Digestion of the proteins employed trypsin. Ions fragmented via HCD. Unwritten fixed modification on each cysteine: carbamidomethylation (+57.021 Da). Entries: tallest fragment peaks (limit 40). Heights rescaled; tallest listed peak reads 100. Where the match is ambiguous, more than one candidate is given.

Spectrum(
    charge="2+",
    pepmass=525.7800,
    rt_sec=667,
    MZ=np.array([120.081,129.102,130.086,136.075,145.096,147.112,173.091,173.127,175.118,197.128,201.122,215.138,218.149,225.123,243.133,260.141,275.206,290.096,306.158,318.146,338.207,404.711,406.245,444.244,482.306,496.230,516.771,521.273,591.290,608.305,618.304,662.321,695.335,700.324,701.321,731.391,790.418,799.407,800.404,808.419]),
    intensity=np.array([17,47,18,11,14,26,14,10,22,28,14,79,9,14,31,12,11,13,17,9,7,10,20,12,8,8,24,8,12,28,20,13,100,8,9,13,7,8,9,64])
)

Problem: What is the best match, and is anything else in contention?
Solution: ELLSSDMKK (good)

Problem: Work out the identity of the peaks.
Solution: 129.102 -> y1-H2O | 130.086 -> y1-NH3 | 147.112 -> y1 | 173.127 -> internal-LS-CO | 201.122 -> internal-LS | 215.138 -> a2 | 225.123 -> b2-H2O | 243.133 -> b2 | 260.141 -> internal-MK | 275.206 -> y2 | 290.096 -> internal-SSD | 338.207 -> b3-H2O | 404.711 -> y7++ | 406.245 -> y3 | 516.771 -> prec-H2O++ | 521.273 -> y4 | 608.305 -> y5 | 695.335 -> y6 | 808.419 -> y7

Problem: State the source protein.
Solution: Ribosomal oxygenase 2 (RIOX2, Q8IUF8), residues 324 to 332.

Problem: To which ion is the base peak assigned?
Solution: m/z 695.335 is due to y6, that is, the last 6 residues (SSDMKK), charge 1+.

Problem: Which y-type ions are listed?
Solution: y1, y2, y3, y4, y5, y6 and y7.

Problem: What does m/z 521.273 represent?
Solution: The ion at m/z 521.273 is y4, corresponding to the last 4 residues (DMKK), charge 1+.